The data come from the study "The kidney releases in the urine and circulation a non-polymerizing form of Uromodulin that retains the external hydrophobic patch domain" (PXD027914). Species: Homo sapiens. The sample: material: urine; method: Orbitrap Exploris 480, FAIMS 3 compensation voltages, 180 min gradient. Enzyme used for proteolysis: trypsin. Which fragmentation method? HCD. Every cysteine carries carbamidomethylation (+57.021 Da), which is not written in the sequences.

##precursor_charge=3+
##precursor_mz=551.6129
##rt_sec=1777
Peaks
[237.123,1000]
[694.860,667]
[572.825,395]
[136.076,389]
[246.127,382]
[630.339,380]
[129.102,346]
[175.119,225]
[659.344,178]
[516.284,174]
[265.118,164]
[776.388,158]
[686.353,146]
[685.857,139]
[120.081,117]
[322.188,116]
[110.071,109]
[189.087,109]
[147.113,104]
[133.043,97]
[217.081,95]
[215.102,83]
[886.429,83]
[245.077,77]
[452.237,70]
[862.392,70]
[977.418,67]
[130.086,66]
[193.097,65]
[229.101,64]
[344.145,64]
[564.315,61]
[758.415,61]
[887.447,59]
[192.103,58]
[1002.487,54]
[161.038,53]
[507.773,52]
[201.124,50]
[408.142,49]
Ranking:
- TYEDIKENLESRR [high]
Elemental formula: C69H113N21O26
Calculated monoisotopic mass: 1651.8166 Da
Precursor error: +0.2 ppm
Share of listed intensity explained: 65%
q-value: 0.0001
From protein: 3-mercaptopyruvate sulfurtransferase (MPST, P25325)
Protein positions: 165-177
Species: Homo sapiens
Precursor neutral mass: 1651.817 Da
Order taken from the database: E7-R12
Fragment assignments:
- 175.119: y1 +R
- 452.237: y7(2+)
- 516.284: y8(2+) +K
- 572.825: y9(2+) +I
- 630.339: y10(2+) +D
- 694.860: y11(2+) +E
- 776.388: y12(2+) +Y
- 265.118: b2 +TY
- 507.773: y8-NH3(2+)
- 564.315: y9-NH3(2+)
- 685.857: y11-H2O(2+)
- 686.353: y11-NH3(2+)
- 237.123: a2
- 189.087: internal ES-CO
- 217.081: internal ES
- 245.077: internal ED
- 408.142: internal YED
- 136.076: immonium Y
Probable second peptide in the scan: VDEVGGEALGR (2+), giving b2 215.102, b3 344.145, y7 659.344, y8 758.415, y10 1002.487